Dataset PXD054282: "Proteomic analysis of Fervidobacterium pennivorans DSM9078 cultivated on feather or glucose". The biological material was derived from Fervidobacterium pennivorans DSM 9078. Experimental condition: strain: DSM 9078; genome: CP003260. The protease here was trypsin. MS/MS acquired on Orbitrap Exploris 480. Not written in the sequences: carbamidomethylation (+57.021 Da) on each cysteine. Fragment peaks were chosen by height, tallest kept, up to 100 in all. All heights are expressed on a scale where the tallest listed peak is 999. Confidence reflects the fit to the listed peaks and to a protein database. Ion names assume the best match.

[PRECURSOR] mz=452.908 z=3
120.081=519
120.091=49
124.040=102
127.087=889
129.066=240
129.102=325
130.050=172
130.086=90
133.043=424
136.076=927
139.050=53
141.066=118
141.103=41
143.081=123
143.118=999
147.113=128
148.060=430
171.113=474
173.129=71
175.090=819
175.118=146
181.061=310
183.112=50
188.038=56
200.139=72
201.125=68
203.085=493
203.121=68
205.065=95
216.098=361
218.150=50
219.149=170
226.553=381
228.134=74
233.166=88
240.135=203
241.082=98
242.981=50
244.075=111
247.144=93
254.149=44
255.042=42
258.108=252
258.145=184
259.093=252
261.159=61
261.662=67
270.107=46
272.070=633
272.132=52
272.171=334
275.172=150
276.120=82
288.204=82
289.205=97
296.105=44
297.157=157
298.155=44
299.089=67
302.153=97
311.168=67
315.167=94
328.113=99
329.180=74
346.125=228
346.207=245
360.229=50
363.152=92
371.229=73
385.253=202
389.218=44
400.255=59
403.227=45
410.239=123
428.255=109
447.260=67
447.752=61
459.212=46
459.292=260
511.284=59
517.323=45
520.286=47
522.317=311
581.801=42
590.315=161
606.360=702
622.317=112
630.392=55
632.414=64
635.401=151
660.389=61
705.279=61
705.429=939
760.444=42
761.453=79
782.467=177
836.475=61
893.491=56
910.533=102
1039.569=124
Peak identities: 120.081 [immonium F]; 143.118 [a2]; 171.113 [b2]; 175.118 [y1]; 254.149 [b3-CH4SO]; 261.662 [y4++]; 272.171 [y2]; 385.253 [y3]; 389.218 [int(QFI)]; 447.260 [y7-NH3++]; 511.284 [y8-H2O++]; 520.286 [y8++]; 522.317 [y4]; 590.315 [y10-CH4SO++]; 622.317 [y10++]; 635.401 [y5]; 705.279 [b6-NH3]; 782.467 [y6]; 893.491 [y7-NH3]; 910.533 [y7]; 1039.569 [y8]
Assignment: IGM(ox)EQFIHLPR, very strong, 99%
Molecular formula: C61H97N17O16S | Intensity explained: 23% | From protein: Uncharacterized protein (Ferpe_0597, H9UB34) | Residues: 338-348 | Organism: Fervidobacterium pennivorans